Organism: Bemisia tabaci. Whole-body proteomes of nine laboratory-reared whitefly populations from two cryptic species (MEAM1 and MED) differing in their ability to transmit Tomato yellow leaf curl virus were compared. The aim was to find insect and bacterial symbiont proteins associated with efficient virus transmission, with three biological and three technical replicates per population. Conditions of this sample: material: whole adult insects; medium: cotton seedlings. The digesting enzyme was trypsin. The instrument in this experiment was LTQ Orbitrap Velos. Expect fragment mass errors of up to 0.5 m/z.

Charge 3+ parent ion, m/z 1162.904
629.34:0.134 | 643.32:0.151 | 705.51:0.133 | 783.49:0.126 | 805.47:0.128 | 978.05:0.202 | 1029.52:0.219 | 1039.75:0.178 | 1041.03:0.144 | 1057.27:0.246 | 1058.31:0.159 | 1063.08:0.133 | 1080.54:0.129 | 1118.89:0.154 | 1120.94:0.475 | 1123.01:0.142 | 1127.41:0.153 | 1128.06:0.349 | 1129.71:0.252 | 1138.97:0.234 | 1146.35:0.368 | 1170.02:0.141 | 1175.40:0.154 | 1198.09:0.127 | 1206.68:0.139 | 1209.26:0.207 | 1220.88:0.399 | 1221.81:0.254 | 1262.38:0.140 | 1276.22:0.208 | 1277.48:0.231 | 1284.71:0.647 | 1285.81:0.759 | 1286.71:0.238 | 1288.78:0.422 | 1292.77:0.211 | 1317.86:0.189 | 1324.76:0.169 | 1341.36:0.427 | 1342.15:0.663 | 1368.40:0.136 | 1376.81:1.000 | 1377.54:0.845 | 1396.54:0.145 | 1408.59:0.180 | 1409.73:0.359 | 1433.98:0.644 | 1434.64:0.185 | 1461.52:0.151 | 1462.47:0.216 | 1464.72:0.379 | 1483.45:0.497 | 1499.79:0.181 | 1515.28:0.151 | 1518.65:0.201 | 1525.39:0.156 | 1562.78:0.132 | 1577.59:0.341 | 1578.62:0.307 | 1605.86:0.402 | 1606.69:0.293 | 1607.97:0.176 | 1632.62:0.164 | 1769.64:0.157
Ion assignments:
m/z 705.51: y12++ or a7
m/z 978.05: y17++
m/z 1039.75: b20++
m/z 1262.38: y11
m/z 1285.81: y23++ or b24++
m/z 1342.15: y24++
m/z 1377.54: y25++
m/z 1409.73: y12
m/z 1433.98: y26++
m/z 1483.45: y27++
m/z 1562.78: y29++ or y14-NH3
Peptide candidates:
1) FQSSAVLALQEASEAYLVGLFEDTNLC[+47.9847]AIHAK (confidence 35%)